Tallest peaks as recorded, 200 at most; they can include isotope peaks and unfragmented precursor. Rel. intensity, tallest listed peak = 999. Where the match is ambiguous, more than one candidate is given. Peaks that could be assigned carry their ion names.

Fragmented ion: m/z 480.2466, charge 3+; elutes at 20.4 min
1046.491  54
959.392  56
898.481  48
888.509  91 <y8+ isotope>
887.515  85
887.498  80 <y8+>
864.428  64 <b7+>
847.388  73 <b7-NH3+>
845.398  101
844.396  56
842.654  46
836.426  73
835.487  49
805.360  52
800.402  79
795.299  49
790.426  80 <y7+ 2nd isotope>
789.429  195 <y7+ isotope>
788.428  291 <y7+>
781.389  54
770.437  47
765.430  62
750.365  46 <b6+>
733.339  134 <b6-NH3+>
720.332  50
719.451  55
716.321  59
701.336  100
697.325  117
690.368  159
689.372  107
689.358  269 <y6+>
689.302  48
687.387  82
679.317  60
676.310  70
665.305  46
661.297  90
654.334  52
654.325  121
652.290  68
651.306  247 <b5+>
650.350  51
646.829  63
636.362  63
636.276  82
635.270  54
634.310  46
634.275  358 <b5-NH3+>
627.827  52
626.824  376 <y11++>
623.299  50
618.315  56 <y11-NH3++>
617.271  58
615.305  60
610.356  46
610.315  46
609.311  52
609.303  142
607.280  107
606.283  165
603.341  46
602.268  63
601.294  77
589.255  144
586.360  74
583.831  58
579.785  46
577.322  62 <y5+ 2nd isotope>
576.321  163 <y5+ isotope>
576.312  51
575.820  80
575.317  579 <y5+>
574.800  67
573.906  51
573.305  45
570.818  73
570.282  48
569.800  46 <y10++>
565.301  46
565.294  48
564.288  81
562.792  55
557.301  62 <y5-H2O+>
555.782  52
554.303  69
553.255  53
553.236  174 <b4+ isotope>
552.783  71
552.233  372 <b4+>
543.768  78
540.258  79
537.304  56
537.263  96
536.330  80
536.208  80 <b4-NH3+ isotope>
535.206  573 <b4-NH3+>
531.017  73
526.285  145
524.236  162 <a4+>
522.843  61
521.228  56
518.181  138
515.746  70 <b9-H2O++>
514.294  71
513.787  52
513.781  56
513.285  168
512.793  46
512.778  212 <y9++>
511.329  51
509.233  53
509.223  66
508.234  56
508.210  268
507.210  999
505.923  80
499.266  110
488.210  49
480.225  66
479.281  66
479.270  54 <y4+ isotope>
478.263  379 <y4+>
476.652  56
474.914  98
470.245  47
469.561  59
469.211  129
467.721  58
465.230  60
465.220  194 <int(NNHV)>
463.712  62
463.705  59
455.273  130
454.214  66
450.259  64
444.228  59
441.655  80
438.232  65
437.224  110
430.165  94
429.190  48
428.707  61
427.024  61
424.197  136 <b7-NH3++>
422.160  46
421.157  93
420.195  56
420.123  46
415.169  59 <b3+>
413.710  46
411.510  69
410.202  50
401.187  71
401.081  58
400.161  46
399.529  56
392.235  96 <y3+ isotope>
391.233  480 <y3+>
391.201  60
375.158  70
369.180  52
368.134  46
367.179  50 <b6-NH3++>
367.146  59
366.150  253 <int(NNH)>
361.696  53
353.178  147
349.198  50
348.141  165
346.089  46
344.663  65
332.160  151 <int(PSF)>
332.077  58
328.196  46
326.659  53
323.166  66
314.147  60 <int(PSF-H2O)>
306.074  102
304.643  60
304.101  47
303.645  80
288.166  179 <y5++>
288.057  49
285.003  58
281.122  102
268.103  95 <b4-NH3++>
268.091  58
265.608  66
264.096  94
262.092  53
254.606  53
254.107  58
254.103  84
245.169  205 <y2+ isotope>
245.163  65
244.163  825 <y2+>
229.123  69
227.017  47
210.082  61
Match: WNNHVVNPSFPK (0.99)
Modifications: none
Elemental formula: C67H95N19O17
Monoisotopic mass: 1437.7153 Da
Backbone bonds with an ion: 10 of 11
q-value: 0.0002
Source protein: Inactive pancreatic lipase-related protein 1 (Pnliprp1, Q5BKQ4)
Location: 420-431
Organism: Mus musculus
Order not shown by the fragments: P11-K12

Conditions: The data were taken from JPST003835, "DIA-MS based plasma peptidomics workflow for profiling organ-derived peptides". Species: Mus musculus. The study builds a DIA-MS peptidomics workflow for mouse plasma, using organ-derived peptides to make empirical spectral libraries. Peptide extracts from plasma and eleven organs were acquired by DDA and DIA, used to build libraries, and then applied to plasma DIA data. Sample details: material: pancreas; extract: endogenous peptide extract. Note that the peptides were measured with no protease digestion. Mass spectrometer used: timsTOF HT.